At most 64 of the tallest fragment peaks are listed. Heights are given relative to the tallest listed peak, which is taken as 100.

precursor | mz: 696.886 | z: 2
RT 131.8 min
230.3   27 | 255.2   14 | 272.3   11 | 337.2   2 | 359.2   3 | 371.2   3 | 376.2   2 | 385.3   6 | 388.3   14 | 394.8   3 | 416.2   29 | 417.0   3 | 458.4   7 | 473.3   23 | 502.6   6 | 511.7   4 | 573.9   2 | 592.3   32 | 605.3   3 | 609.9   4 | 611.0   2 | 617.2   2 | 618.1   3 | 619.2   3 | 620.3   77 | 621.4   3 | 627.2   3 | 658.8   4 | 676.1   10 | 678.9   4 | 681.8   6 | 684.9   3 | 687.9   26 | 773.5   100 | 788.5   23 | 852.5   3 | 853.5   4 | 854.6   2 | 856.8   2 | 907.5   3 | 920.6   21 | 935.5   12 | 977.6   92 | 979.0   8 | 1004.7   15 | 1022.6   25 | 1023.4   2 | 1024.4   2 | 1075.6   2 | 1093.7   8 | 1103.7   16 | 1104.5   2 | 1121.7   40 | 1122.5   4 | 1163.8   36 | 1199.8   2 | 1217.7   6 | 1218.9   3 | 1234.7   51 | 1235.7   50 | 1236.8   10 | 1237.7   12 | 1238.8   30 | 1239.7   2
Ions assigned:
272.3 y(2) +PR
371.2 y(3) +V
458.4 y(4) +S
605.3 y(5) +F
773.5 y(7) +PA
920.6 y(8) +F
977.6 y(9) +G
416.2 b(1) +[TMT6plex]-W
473.3 b(2) +G
620.3 b(3) +F
788.5 b(5) +PA
935.5 b(6) +F
1022.6 b(7) +S
1121.7 b(8) +V
255.2 y(2)-NH3
1004.7 b(7)-H2O
1103.7 b(8)-H2O
388.3 a(1)
592.3 a(3)
907.5 a(6)
1093.7 a(8)
687.9 prec-H2O^2
417.0 b(1) isotope
621.4 b(3) isotope
1023.4 b(7) isotope
Proposed sequence: [TMT6plex]-WGFPAFSVPR
Conf.: near certain
Modified residues: a TMT 6/10/11-plex tag on the N-terminus; Elemental formula: C66[13C]4H98N15[15N]O14; Explained intensity: 65%; Bond coverage: 7 of 9; Protein match: YeeE/YedE family protein (PAPYR_10561, A0ABQ8U5N7); Taxon: Paratrimastix pyriformis; Measured neutral mass: 1391.757 Da; Order not fixed by the main ion series: P4-A5, P9-R10

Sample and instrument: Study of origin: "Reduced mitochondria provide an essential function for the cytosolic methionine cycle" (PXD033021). organism=Paratrimastix pyriformis. The sample: material: cells; tmt channels: differential centrifugation subcellular fractions (LOPIT). Digestion enzyme: trypsin. Fragmentation was carried out by CID, with Orbitrap Fusion as the instrument. Fragments were measured at unit resolution, so match them within 0.5 m/z.